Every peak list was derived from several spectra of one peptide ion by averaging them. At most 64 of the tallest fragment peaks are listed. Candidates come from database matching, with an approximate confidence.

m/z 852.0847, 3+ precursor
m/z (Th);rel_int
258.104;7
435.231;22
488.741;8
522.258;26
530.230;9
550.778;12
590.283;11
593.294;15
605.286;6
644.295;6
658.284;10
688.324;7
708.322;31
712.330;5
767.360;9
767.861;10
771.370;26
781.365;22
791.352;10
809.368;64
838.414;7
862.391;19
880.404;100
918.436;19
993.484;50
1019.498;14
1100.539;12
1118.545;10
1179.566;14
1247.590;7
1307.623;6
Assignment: LGC[Carbamidomethyl]AQQLFTVEQWLATDASPYR
Estimated confidence: high, 99%
Modifications: carbamidomethylation on C3 | Molecular formula: C114H172N30O35S | Monoisotopic mass: 2553.2322 Da | Cleavages seen: 14 of 21 | Order not fixed by the main ion series: L1-Q5, T9-V10, P20-R22
Interpreted peaks:
mz,ion
435.231,y3
522.258,y4
593.294,y5
708.322,y6
809.368,y7
880.404,y8
993.484,y9
1179.566,y10
590.283,y10^2+
1307.623,y11
530.230,b5
658.284,b6
771.370,b7
918.436,b8
1118.545,b10
1247.590,b11
791.352,y7-18
862.391,y8-18
1100.539,b10-18
258.104,int(EQ)

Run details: This sample is of Zea mays origin. Fragmentation used: CID.